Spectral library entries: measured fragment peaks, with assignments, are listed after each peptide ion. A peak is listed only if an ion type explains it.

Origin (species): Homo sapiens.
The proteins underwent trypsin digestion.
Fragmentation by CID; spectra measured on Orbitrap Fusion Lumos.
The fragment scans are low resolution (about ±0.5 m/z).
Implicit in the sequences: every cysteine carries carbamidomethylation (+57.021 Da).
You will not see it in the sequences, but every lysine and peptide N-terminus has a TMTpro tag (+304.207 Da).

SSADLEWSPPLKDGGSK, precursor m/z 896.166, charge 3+
652.3 19 y4
653.3 5 y4 iso1
665.2 18 b4
754.1 100 y9 2+
767.2 9 y5
907.4 12 b6
908.3 4 b6 iso1
1017.9 7 b13 2+
1162.4 8 b8-H2O
1163.5 6 b8-H2O iso1
1180.5 20 b8
1181.5 10 b8 iso1
1506.8 8 y9
1507.7 6 y9 iso1
Certainty: high